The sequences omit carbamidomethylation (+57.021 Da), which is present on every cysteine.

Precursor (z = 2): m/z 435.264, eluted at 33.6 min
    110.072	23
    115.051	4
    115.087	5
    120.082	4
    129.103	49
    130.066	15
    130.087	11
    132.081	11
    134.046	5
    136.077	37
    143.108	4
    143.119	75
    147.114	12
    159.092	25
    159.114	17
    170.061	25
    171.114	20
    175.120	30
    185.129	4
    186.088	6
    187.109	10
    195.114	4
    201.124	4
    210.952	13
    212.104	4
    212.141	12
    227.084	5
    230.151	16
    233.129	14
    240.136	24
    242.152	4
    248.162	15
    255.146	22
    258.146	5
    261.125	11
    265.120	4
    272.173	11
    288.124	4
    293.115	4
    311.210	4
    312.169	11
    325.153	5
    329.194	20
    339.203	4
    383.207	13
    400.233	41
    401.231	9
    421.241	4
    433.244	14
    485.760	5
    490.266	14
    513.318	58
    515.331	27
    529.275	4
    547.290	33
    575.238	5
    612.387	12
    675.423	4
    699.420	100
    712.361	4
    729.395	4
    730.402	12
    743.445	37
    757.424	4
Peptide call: AVSVLAGPR
Probability correct: 0.99
Mods: none
Chemical formula: C38H68N12O11
Cleavages seen: 7 of 8
Source protein: ADP-ribose pyrophosphatase, mitochondrial (NUDT9, Q9BW91)
Location: 101-109
Protein's organism: Homo sapiens
Neutral mass: 868.513 Da
Residues whose order the peaks leave open: A1-V2
Ion assignments: a2 = 143.119, internal VS-CO = 159.114, b2 = 171.114, y1 = 175.120, internal LA = 185.129, internal VS = 187.109, a3 = 230.151, b3-H2O = 240.136, internal LAG = 242.152, y2-NH3 = 255.146, b3 = 258.146, y2 = 272.173, y3-NH3 = 312.169, y3 = 329.194, b4-H2O = 339.203, y4-NH3 = 383.207, y4 = 400.233, y5 = 513.318, y6 = 612.387, y7 = 699.420

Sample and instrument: The specimen is from Homo sapiens. Fragment ions were generated by HCD.